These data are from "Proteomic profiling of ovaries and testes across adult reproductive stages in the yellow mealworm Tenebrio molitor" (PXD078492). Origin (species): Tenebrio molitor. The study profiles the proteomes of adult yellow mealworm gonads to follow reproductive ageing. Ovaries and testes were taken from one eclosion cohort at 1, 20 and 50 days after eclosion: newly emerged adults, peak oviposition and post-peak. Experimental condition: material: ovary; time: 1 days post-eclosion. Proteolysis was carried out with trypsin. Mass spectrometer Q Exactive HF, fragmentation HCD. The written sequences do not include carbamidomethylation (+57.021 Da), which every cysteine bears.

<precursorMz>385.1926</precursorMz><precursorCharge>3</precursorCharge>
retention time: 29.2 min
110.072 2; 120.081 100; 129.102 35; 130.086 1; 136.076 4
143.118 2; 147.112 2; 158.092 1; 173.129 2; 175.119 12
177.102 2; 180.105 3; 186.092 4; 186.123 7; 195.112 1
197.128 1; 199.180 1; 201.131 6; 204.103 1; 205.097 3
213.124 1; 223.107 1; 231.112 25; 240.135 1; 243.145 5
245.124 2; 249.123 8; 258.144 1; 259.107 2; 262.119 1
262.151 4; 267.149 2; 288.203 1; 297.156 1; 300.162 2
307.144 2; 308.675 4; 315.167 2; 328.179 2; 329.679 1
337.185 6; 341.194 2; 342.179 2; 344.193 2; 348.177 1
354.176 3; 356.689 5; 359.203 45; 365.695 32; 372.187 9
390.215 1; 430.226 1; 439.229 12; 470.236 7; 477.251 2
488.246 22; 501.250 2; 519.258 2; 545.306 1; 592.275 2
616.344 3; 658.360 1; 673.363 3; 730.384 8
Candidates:
1. EFFGGKEPSR, probability 0.99
Modified residues: none; Formula: C52H76N14O16; Explained intensity: 74%; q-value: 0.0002; From protein: Heat shock protein 70 (GEV33_013191, A0A8J6H8C6); Location: 115-124; Organism: Tenebrio molitor; Residues whose order the peaks leave open: E1-F2
Marked peaks: 120.08: imm. F; 158.09: y1-NH3; 175.12: y1; 177.10: internal FG-CO; 180.11: y3^2; 186.12: internal GK; 205.10: internal FG; 240.14: internal KE-H2O; 243.15: internal GGK; 245.12: y2-NH3; 249.12: a2; 258.14: internal KE; 259.11: b2-H2O; 262.12: internal FGG; 262.15: y2; 297.16: internal GKE-H2O; 300.16: y5-NH3^2; 308.68: y5^2; 315.17: internal GKE; 328.18: y6-H2O^2; 337.19: y6^2; 341.19: y3-H2O; 342.18: y3-NH3; 356.69: y7-H2O^2; 359.20: y3; 365.70: y7^2; 372.19: internal GGKE; 390.22: internal FGGK; 430.23: y8-H2O^2; 439.23: y8^2; 470.24: y4-H2O; 488.25: y4; 616.34: y5; 673.36: y6; 730.38: y7